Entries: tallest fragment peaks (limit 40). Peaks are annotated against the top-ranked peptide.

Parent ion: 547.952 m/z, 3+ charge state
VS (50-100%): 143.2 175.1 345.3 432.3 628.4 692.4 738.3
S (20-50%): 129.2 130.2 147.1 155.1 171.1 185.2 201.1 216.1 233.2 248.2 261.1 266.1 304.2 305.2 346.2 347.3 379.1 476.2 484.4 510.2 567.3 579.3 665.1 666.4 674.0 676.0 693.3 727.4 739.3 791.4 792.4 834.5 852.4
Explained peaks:
ion	m/z
y(1)	147.1
y(2)	248.2
y(3)	345.3
y(4)	432.3
y(5)	579.3
y(6)	692.4
y(7)	791.4
b(2)	266.1
b(3)	379.1
b(4)	510.2
b(5)	567.3
b(7)	738.3
b(9)(2+)	476.2
y(6) iso1	693.3
b(7) iso1	739.3
y(7) iso1	792.4
Putative peptide: HQLMGGNLVIM[Oxidation]SPTK
Conf.: 99%
Modifications: oxidation on M11; Chemical formula: C70H120N20O21S2; Calculated mass: 1640.8378 Da; Bonds covered: 12 of 14; Source protein: Contactin-2 (Cntn2, Q61330); Residues: 90-104; Taxon: Mus musculus; Measured neutral mass: 1640.834 Da; Residues the ladder does not order: H1-Q2, G6-N7

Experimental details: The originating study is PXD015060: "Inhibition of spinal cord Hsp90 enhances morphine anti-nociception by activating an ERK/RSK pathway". The sample is from Mus musculus. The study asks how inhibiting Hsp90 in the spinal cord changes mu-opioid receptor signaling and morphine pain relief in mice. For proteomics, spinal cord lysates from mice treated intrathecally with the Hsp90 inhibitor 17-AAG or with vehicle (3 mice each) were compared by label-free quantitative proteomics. Sample details: material: spinal cord lysate; extract: SDS-PAGE gel slice, in-gel trypsin digest. Data were collected on Orbitrap Fusion Lumos. Fragment m/z values are accurate only to about 0.5.